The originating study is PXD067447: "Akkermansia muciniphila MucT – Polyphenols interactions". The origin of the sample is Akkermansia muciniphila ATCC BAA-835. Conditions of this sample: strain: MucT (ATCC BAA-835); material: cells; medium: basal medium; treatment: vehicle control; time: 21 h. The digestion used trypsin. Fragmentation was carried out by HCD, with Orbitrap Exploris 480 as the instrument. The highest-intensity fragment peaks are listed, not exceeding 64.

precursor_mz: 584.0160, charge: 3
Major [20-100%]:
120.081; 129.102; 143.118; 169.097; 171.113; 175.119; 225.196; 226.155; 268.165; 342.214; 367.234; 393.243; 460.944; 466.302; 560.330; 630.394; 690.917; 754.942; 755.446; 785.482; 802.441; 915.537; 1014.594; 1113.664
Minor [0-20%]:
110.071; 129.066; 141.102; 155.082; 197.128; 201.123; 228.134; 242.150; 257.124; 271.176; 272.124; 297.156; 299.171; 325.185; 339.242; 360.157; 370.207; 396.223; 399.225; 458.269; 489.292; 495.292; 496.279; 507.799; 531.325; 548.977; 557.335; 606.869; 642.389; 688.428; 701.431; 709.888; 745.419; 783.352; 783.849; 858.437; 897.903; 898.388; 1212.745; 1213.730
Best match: AGLGAPAVVVIGDVVKER (0.99)
PTMs: none
Elemental formula: C78H136N22O23
Mass error: +6.5 ppm
Matched intensity: 49%
Backbone bonds with an ion: 15 of 17
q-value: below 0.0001
Source protein: uroporphyrinogen-III C-methyltransferase (Amuc_0896, B2UQJ4)
Residues: 224-241
Protein's organism: Akkermansia muciniphila
Order taken from the database: V15-E17
Fragment ions: 175.119 [y1] | 531.325 [y4] | 630.394 [y5] | 745.419 [y6] | 802.441 [y7] | 458.269 [y8^2] | 1014.594 [y9] | 507.799 [y9^2] | 1113.664 [y10] | 557.335 [y10^2] | 606.869 [y11^2] | 642.389 [y12^2] | 690.917 [y13^2] | 754.942 [y15^2] | 560.330 [y17^3] | 129.066 [b2] | 242.150 [b3] | 299.171 [b4] | 370.207 [b5] | 271.176 [a4] | 342.214 [a5] | 228.134 [GLG internal] | 268.165 [PAV internal] | 272.124 [GDV internal] | 297.156 [GAPA internal] | 367.234 [PAVV internal] | 466.302 [PAVVV internal] | 755.446 [y15^2+i]